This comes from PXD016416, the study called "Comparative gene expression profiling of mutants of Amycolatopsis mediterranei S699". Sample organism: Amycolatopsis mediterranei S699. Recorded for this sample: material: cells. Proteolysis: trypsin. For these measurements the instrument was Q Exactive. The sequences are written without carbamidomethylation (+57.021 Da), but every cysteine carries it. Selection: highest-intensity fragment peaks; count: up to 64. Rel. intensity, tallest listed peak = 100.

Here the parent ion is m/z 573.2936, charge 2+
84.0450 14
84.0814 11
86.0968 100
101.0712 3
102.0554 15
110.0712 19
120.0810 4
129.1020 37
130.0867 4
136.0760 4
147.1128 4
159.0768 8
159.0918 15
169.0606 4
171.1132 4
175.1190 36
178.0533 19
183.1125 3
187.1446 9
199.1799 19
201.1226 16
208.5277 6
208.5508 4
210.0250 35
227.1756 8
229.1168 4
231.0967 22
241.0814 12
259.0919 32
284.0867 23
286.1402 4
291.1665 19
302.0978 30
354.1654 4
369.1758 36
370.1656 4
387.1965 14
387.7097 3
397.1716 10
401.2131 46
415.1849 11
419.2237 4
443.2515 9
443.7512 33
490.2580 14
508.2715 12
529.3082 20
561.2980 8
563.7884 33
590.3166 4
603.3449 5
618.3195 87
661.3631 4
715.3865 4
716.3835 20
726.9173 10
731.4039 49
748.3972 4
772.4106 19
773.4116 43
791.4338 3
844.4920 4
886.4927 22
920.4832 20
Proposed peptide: EGDILGAAQSGK [secure]
Modified residues: none
Monoisotopic mass: 1144.5724 Da
Precursor error: +0.2 ppm
Matched intensity: 46%
Backbone bonds with an ion: 8 of 11
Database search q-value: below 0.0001
Species: Amycolatopsis mediterranei
Fragment assignments: 84.0450 [E-H2O immonium], 84.0814 [K-NH3 immonium], 86.0968 [L/I immonium], 101.0712 [Q immonium], 102.0554 [a1], 129.1020 [y1-H2O], 130.0867 [y1-NH3], 147.1128 [y1], 159.0768 [a2], 169.0606 [b2-H2O], 284.0867 [b3-H2O], 286.1402 [int(GDI)], 291.1665 [y3], 302.0978 [b3], 397.1716 [b4-H2O], 401.2131 [y4-H2O], 415.1849 [b4], 419.2237 [y4], 490.2580 [y5], 561.2980 [y6], 618.3195 [y7], 731.4039 [y8], 844.4920 [y9]